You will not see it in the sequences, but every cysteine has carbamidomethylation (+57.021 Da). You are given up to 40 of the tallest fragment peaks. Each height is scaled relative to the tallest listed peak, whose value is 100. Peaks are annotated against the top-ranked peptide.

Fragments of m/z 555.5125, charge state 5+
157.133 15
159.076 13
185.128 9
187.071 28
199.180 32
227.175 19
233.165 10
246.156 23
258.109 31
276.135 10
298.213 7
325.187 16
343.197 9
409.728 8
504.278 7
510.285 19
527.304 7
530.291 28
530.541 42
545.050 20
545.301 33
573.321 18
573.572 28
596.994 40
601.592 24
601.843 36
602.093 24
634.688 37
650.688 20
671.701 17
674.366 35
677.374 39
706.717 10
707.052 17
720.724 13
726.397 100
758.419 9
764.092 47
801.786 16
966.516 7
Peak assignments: 246.156 y2, 409.728 y7++, 596.994 y16+++, 634.688 y17+++, 677.374 y18+++, 726.397 y19+++, 764.092 y20+++, 801.786 y21+++, 187.071 b2, 258.109 b3, 159.076 a2, 157.133 internal-AI-CO, 185.128 internal-AI, 199.180 internal-II-CO, 227.175 internal-II, 276.135 internal-FQ, 298.213 internal-AII
Peptide: ADAIIIFQLGKILNSRSDRSSLEAR
Match confidence: 0.90
Precursor error: +0.5 ppm | Species: Drosophila melanogaster | Measured neutral mass: 2772.526 Da

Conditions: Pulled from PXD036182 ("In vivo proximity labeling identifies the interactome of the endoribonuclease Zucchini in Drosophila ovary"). The biological material was derived from Drosophila melanogaster. TurboID proximity labeling in Drosophila ovaries was used to map the proximal proteome of the piRNA biogenesis endoribonuclease Zucchini (Zuc). Biotinylated peptides from ovaries expressing Zuc-TurboID were compared with a control TurboID construct, here a nuclear export signal (NES) TurboID. Conditions of this sample: material: ovary; genotype: transgenic Zucchini-TurboID; treatment: bait: Zucchini-TurboID; extract: streptavidin-enriched biotinylated peptides. Proteins were subjected to digestion with trypsin. Recorded with HCD fragmentation (instrument: Orbitrap Eclipse).